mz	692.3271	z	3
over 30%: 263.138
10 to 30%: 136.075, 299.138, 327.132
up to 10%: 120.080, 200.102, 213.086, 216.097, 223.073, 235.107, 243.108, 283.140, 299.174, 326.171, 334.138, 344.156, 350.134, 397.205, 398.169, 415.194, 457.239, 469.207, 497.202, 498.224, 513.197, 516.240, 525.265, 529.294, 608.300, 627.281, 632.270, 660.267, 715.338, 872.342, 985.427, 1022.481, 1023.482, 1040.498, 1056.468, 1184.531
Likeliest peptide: YYADFPDIAQTATNQIPF
Chance of being right: 0.99
Modifications: none; Share of listed intensity explained: 86%; Bonds covered: 9 of 17; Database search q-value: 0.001; Precursor neutral mass: 2073.959 Da; Specificity: one end was not made by the enzyme; Order not shown by the fragments: P6-D7, T11-I16, P17-F18
Annotated peaks:
y2 263.138
a2 299.138
b2 327.132
Imm-Y 136.075
b5 660.267
b4 513.197
b8 985.427
a5 632.270
internal TNQ 344.156
b3 398.169
internal PD 213.086
internal PDI 326.171
internal YAD 350.134
internal NQ 243.108
internal PDIAQ 525.265
internal YADF 497.202
b7 872.342
Imm-F 120.080
internal PDIA 397.205
b9 1056.468
internal ATNQ 415.194
internal AQ 200.102
internal YA 235.107
internal ADF 334.138
internal TN 216.097
b10 1184.531
internal TNQI 457.239

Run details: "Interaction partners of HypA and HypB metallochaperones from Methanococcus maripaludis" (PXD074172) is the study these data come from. Species sampled: Methanococcus maripaludis. The sample: material: Strep-Tactin affinity-purified protein complexes. The digesting enzyme was trypsin. Instrument of acquisition: Orbitrap Fusion Lumos.